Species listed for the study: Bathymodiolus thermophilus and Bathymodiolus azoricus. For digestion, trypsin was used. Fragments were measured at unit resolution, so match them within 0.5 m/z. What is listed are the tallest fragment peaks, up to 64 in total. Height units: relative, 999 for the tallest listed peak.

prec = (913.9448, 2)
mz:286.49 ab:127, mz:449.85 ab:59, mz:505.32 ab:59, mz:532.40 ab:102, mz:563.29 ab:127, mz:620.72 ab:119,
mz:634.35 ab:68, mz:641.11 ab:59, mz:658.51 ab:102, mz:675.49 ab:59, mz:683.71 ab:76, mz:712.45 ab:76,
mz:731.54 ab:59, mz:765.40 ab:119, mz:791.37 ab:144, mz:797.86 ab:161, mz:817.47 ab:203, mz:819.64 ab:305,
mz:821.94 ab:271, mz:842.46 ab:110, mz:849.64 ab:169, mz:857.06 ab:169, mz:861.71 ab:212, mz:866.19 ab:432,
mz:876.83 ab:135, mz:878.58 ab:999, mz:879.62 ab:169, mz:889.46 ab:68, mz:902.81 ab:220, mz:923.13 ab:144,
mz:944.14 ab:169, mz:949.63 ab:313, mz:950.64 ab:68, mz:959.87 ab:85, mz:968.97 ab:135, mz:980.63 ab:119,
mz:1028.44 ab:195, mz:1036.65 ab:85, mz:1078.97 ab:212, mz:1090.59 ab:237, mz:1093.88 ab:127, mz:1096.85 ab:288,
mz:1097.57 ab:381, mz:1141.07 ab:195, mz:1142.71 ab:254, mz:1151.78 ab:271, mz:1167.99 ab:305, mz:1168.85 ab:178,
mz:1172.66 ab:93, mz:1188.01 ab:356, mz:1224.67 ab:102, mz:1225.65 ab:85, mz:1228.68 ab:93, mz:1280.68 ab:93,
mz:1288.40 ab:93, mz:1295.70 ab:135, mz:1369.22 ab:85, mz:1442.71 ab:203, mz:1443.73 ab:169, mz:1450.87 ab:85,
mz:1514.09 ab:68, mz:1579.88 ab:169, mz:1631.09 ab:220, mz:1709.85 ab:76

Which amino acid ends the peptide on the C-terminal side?
Lysine, K.

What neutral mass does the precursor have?
Neutral mass = 2 × (m/z − 1.00728) = 1825.875 Da.

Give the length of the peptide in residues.
17 residues long.

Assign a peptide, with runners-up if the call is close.
ELAAFAQFASDLDAETK (99%)

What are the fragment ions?
563.29 y5 | 878.58 y8 | 949.63 y9 | 1224.67 y11 | 1295.70 y12 | 1442.71 y13 | 849.64 y16^2+ | 532.40 b5 | 731.54 b7 | 1036.65 b10 | 1151.78 b11 | 1450.87 b14 | 1579.88 b15 | 658.51 y6-18 | 879.62 y8 isotope | 950.64 y9 isotope | 1225.65 y11 isotope | 1443.73 y13 isotope

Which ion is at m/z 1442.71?
That peak, m/z 1442.71, is y13: the last 13 residues (FAQFASDLDAETK), charge 1+.

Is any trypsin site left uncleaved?
Missed sites: 0.

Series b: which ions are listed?
b5, b7, b10, b11, b14 and b15.